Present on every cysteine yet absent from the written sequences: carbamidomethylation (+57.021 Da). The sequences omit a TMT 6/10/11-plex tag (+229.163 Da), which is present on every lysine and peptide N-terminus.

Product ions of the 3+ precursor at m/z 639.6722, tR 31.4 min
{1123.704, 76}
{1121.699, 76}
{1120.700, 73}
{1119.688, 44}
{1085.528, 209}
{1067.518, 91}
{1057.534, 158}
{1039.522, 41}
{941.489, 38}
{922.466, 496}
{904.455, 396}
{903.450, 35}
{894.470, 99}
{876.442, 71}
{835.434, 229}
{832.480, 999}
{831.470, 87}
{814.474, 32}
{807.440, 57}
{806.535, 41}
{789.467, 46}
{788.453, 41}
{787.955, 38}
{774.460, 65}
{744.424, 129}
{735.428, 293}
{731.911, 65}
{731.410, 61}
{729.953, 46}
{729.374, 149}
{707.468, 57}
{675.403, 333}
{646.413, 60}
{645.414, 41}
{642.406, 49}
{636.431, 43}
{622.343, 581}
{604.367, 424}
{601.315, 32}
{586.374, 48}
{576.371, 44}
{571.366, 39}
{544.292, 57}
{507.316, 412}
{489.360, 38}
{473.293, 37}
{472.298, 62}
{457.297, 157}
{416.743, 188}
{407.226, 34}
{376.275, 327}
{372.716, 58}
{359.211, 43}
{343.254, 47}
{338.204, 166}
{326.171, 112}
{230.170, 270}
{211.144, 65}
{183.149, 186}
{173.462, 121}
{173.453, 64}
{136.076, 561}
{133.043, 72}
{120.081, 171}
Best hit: INFACSYPLDMK - 0.99
Chemical formula: C81[13C]8H139N17[15N]2O23S2
Monoisotopic mass: 1915.9942 Da
Error: +0.3 ppm
Cleavages seen: 11 of 11
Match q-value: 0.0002
Protein match: Uromodulin (UMOD, P07911)
Residues: 421-432
Precursor neutral mass: 1915.995 Da
Order not shown by the fragments: none
Peak assignments: [(120.081, "F immonium"), (133.043, "C(cam) immonium"), (136.076, "Y immonium"), (183.149, "internal PL-28"), (211.144, "internal PL"), (230.170, "cleaved tag"), (326.171, "internal PLD"), (343.254, "b1"), (359.211, "y4-18(2+)"), (376.275, "y1"), (416.743, "y5(2+)"), (457.297, "b2"), (507.316, "y2"), (576.371, "a3"), (604.367, "b3"), (622.343, "y3"), (675.403, "b4"), (735.428, "y4"), (807.440, "a5"), (814.474, "y5-18"), (832.480, "y5"), (835.434, "b5"), (894.470, "a6"), (904.455, "b6-18"), (922.466, "b6"), (1057.534, "a7"), (1067.518, "b7-18"), (1085.528, "b7")]

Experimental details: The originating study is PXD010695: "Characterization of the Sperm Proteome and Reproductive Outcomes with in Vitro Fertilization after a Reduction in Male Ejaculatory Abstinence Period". Taxonomy: Homo sapiens. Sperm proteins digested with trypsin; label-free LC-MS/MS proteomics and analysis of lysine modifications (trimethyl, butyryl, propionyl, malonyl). Recorded for this sample: material: sperm from semen; clinical group: normal. Protein cleavage by trypsin. MS2 spectra: HCD, acquired on Orbitrap Fusion.